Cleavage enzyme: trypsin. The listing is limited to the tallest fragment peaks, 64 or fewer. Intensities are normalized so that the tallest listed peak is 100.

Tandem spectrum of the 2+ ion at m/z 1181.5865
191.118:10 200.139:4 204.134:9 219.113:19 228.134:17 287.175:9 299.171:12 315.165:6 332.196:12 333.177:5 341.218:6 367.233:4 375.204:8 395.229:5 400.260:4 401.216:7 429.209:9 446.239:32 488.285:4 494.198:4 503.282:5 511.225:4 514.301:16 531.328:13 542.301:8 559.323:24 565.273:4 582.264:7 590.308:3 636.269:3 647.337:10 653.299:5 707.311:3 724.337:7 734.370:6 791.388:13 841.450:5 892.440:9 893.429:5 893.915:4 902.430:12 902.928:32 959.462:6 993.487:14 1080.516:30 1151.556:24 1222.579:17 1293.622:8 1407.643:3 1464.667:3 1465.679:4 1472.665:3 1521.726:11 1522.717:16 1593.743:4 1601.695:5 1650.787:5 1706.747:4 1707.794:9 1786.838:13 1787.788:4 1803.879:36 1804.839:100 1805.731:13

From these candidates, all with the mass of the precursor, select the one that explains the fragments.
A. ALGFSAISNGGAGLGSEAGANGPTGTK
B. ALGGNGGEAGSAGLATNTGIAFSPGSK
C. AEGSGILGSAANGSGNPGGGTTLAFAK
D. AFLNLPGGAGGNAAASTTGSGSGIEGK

Option D. How many b and y ions match? 1 for A, 1 for B, 0 for C and 23 for D.

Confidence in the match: almost certain, 99%
What each peak is:
a2	191.118
LN-CO internal	200.139
y2	204.134
b2	219.113
LN internal	228.134
y3-H2O	315.165
b3	332.196
y3	333.177
LNL internal	341.218
FLN internal	375.204
b4-NH3	429.209
b4	446.239
FLNL internal	488.285
y5	503.282
a5	531.328
b5-NH3	542.301
b5	559.323
y6	590.308
y7	647.337
y17-NH3++	724.337
y8	734.370
y9	791.388
b9	841.450
y10	892.440
y22-H2O++	893.429
y22-NH3++	893.915
y22++	902.430
y11	993.487
y12	1080.516
y13	1151.556
y14	1222.579
y15	1293.622
y16	1407.643
y17	1464.667
y17 isotope	1465.679
y18	1521.726
y18 isotope	1522.717
y22-NH3	1786.838
y22	1803.879